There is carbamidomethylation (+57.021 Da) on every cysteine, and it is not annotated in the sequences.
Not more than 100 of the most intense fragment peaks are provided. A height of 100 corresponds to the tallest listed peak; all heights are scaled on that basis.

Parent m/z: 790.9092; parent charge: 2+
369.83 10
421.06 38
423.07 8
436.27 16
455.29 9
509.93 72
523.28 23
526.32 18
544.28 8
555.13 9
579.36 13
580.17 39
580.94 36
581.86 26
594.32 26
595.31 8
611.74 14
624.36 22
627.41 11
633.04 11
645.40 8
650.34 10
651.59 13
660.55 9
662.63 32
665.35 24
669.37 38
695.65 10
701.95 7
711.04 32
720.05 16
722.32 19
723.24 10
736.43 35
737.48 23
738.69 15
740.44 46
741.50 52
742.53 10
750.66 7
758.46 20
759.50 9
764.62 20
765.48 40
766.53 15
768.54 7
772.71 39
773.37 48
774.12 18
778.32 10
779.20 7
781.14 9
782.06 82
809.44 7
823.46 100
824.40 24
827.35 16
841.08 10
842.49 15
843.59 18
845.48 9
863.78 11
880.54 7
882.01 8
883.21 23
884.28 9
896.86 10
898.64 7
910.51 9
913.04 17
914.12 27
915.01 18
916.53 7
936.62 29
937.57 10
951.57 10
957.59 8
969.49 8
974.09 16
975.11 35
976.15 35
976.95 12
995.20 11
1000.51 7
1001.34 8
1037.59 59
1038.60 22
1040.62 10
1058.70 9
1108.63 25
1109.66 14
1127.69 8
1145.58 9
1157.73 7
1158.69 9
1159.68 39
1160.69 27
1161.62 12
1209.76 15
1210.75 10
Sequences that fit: {"AATQTATISAAASSTTK": 0.99}
Theoretical neutral mass: 1579.8053 Da
Mass error: -0.9 ppm
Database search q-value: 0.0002
From protein: Glutamyl-tRNA reductase (HemA, Q9FPR7)
Protein's organism: Chlamydomonas reinhardtii
Observed mass: 1579.804 Da
Peak assignments: 436.27: y4, 523.28: y5, 594.32: y6, 665.35: y7, 736.43: y8, 823.46: y9, 936.62: y10, 1037.59: y11, 1108.63: y12, 1209.76: y13, 669.37: y14++, 720.05: y15++, 544.28: b6, 645.40: b7, 758.46: b8, 845.48: b9, 916.53: b10, 1145.58: b13, 455.29: b5-H2O, 526.32: b6-H2O, 627.41: b7-H2O, 740.44: b8-H2O, 898.64: b10-H2O, 969.49: b11-H2O, 1040.62: b12-H2O, 782.06: precursor-H2O++, 595.31: y6 13C, 759.50: b8 13C, 824.40: y9 13C, 937.57: y10 13C, 1038.60: y11 13C, 1109.66: y12 13C, 1210.75: y13 13C

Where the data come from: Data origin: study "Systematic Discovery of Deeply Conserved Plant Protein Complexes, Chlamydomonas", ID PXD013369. The sample analysed here came from Chlamydomonas reinhardtii. Sample details: run type: fraction series; strain: UTEX 2337 (cell wall-less); material: whole cells; extract: nuclear extract (CelLytic PN kit); method: size exclusion fractionation (BioSep-SEC-s4000), Orbitrap Fusion; fraction: 27. Digestion of the proteins employed trypsin. The fragment scans are low resolution (about ±0.5 m/z).